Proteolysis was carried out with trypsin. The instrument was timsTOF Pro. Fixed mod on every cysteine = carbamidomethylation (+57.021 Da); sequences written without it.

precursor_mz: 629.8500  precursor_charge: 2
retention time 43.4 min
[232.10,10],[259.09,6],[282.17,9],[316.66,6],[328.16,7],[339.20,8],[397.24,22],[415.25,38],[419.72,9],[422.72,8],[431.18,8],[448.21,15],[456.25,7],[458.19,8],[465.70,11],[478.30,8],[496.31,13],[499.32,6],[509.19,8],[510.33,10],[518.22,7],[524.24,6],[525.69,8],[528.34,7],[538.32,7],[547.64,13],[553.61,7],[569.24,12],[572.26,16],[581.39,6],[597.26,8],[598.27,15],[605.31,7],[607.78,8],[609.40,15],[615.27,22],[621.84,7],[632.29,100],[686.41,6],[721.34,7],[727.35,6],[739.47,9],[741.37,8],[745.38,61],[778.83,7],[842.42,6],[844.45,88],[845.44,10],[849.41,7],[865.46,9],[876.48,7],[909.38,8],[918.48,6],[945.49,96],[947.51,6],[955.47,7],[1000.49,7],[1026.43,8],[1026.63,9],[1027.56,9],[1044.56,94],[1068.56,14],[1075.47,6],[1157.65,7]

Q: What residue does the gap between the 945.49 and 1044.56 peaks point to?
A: Measured gap 99.07 versus residue mass 99.07: a match to valine (V).

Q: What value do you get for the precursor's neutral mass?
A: Take the m/z, subtract 1.00728, multiply what remains by 2, and you get 1257.685 Da.

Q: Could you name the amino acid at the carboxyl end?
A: Arginine, symbol R.

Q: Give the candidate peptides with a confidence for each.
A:
- TIVTVLPSSGER, 0.99

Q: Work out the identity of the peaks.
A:
316.66 → y6²⁺
397.24 → b4-H2O
415.25 → b4
431.18 → y4-NH3
448.21 → y4
496.31 → b5-H2O
518.22 → y5-NH3
609.40 → b6-H2O
615.27 → y6-NH3
632.29 → y6
745.38 → y7
844.45 → y8
945.49 → y9
1044.56 → y10
1157.65 → y11

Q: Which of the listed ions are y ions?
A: y4, y6, y7, y8, y9, y10 and y11.

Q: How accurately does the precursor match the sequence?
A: That is an error of -5.9 ppm, since the calculated m/z is 629.8537.

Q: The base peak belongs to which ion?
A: Peak m/z 632.29 -> y6: the last 6 residues (PSSGER), charge 1+.